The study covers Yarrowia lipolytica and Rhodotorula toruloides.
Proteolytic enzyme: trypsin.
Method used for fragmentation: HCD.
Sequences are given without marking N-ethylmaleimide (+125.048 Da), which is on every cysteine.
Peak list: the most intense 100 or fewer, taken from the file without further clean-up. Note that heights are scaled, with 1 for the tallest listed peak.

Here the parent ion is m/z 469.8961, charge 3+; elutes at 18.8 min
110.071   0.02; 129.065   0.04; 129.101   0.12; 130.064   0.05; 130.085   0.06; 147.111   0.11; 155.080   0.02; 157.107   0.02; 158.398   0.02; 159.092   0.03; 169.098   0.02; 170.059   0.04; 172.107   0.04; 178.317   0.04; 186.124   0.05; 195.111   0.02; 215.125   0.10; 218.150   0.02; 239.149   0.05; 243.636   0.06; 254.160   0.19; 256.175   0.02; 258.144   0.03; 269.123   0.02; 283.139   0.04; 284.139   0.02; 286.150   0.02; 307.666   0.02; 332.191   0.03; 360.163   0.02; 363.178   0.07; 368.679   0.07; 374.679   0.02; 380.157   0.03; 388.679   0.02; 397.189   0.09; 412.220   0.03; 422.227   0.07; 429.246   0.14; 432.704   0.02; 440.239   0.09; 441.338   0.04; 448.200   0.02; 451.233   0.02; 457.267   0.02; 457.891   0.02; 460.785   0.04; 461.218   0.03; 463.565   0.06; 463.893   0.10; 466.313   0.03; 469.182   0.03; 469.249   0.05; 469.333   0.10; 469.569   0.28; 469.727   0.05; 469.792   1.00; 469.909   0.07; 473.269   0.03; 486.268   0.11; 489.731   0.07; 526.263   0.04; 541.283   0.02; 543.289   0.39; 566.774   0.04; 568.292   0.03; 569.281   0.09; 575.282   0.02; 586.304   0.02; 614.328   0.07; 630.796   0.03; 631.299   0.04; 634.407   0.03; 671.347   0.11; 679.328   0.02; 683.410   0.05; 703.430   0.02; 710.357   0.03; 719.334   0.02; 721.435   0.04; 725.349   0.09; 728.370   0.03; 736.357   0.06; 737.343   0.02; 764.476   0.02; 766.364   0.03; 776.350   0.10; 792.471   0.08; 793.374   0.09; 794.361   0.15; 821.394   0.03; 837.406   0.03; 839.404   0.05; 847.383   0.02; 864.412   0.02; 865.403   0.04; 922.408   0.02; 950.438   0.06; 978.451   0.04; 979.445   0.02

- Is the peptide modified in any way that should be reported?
  Yes. Present: ammonia loss on Q5.

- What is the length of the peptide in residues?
  The peptide is 14 residues long.

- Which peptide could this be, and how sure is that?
  RPWEQ(-17.03)GGAGGPGQK
Estimated probability: 90%
Other contenders: none

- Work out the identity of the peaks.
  {"129.07": "GA internal", "129.10": "y1-H2O", "130.09": "y1-NH3", "147.11": "y1", "155.08": "GP internal", "159.09": "imm W", "215.13": "y4(2+)", "243.64": "y5(2+)", "254.16": "b2", "258.14": "y2-NH3", "269.12": "GGPG internal", "283.14": "PGQ internal", "284.14": "PW internal", "307.67": "y7(2+)", "332.19": "y3", "360.16": "b6-H2O(2+)", "388.68": "b7-H2O(2+)", "412.22": "y4-NH3", "422.23": "b3-H2O", "429.25": "y4", "440.24": "b3", "463.89": "precursor-H2O(3+)", "486.27": "y5", "526.26": "y6-NH3", "543.29": "y6", "569.28": "b4", "614.33": "y7", "631.30": "b13(2+)", "671.35": "y8", "719.33": "b6-H2O", "728.37": "y9", "737.34": "b6", "766.36": "a7", "776.35": "b7-H2O", "794.36": "b7", "837.41": "a8", "839.40": "y10", "847.38": "b8-H2O", "865.40": "b8", "922.41": "b9", "950.44": "y11-H2O"}

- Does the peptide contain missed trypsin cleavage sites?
  The peptide contains none.

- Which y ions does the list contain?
  y1, y3, y4, y5, y6, y7, y8, y9 and y10.

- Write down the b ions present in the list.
  b2, b3, b4, b6, b7, b8, b9 and b13.

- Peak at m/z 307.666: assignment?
  The identity of the m/z 307.666 peak is y7(2+): the last 7 residues (AGGPGQK), charge 2+.